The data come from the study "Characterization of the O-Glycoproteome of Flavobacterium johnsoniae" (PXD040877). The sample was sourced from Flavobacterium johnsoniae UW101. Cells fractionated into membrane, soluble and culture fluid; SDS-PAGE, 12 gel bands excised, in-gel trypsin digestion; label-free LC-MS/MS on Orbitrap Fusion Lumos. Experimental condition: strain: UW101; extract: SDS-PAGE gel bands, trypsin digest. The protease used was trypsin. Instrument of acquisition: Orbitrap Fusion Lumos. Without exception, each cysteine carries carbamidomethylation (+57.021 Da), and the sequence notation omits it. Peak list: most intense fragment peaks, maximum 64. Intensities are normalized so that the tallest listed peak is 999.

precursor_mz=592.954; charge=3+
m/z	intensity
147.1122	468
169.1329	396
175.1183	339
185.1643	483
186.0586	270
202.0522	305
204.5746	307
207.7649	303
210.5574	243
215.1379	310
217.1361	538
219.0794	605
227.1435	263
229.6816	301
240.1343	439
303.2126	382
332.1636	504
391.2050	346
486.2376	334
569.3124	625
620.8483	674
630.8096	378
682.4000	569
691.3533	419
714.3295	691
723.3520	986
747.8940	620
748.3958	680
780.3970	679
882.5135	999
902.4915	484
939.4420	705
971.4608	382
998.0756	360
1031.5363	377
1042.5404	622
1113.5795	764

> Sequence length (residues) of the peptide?
Residue count: 15.

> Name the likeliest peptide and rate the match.
1. AM[Oxidation]LANM[Oxidation]ACSLIEHKR 99%

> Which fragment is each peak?
y1 at 175.1183, y2 at 303.2126, y4 at 569.3124, y5 at 682.4000, y7 at 882.5135, y8 at 1042.5404, y9 at 1113.5795, y10^2+ at 630.8096, y12^2+ at 723.3520, b2 at 219.0794, b3 at 332.1636, y12-CH4SO^2+ at 691.3533

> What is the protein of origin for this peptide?
Large ribosomal subunit protein bL17 (rplQ, A5FN14), residues 19 to 33.